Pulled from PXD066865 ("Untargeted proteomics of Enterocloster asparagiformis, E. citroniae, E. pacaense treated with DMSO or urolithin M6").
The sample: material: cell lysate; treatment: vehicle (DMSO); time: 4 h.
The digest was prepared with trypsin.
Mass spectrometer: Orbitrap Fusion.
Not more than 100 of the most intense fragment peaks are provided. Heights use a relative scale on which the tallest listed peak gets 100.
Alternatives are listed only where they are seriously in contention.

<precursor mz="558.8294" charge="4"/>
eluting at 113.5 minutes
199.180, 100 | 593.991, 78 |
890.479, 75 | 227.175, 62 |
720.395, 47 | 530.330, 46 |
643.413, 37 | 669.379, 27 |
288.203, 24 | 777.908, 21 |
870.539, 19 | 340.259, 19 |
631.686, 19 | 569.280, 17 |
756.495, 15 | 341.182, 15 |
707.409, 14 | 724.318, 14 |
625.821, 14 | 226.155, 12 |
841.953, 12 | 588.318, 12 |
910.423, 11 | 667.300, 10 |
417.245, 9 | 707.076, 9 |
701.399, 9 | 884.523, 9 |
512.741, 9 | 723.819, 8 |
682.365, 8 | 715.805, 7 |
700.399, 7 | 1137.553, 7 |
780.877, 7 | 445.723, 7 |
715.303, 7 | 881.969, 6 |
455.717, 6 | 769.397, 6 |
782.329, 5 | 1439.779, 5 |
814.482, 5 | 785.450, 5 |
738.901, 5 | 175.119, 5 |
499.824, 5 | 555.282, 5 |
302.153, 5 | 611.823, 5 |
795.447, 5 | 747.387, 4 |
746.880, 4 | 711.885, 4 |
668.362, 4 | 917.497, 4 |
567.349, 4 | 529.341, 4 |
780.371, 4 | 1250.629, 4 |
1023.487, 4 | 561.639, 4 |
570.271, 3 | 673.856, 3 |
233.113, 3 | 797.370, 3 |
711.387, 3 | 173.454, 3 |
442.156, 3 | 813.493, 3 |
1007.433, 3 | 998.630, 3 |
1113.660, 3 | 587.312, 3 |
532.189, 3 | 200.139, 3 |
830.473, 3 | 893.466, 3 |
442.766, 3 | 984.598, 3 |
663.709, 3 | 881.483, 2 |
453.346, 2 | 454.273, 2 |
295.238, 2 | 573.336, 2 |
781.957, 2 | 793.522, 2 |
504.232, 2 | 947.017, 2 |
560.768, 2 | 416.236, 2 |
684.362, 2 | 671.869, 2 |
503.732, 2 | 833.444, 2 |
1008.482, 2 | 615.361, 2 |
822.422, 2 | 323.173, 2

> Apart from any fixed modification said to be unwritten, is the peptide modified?
None.

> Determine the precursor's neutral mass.
Applying (m/z − 1.00728) × 4 yields 2231.288 Da.

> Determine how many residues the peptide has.
A total of 19 residues.

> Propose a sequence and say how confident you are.
#1 ILLLPKDPNDDKNIILEIR, probability 99%

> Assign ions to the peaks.
175.119: y(1)
288.203: y(2)
417.245: y(3)
530.330: y(4)
643.413: y(5)
756.495: y(6)
870.539: y(7)
998.630: y(8)
499.824: y(8)++
1113.660: y(9)
671.869: y(11)++
1439.779: y(12)
720.395: y(12)++
777.908: y(13)++
841.953: y(14)++
561.639: y(14)+++
890.479: y(15)++
593.991: y(15)+++
947.017: y(16)++
631.686: y(16)+++
669.379: y(17)+++
707.076: y(18)+++
227.175: b(2)
340.259: b(3)
453.346: b(4)
793.522: b(7)
738.901: b(13)++
795.447: b(14)++
711.387: y(12)-H2O++
711.885: y(12)-NH3++
769.397: y(13)-NH3++
833.444: y(14)-NH3++
881.483: y(15)-H2O++
881.969: y(15)-NH3++
199.180: a(2)
226.155: int PK
341.182: int PKD
442.156: int DPND
667.300: int PKDPND
707.409: y(18)+++ isotope